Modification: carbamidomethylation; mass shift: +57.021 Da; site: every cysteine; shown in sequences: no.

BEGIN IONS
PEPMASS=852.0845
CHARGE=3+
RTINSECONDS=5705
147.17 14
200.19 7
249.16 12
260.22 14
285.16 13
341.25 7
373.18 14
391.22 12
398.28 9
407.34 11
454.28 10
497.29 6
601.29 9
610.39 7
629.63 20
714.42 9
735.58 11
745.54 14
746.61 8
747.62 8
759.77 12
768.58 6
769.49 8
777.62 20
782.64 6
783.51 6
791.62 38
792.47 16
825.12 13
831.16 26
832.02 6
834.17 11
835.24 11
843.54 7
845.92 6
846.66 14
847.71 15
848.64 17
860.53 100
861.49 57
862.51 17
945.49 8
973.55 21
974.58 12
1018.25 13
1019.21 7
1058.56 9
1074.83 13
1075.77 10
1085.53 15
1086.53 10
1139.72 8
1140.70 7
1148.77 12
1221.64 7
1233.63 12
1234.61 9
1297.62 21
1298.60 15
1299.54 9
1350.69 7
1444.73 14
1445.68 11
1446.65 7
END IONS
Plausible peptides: unassigned
Precursor neutral mass: 2553.232 Da

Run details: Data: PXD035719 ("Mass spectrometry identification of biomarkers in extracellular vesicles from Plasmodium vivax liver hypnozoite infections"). For digestion, trypsin was used. Instrument: Orbitrap Fusion Lumos, HCD. Fragment m/z values are accurate only to about 0.5.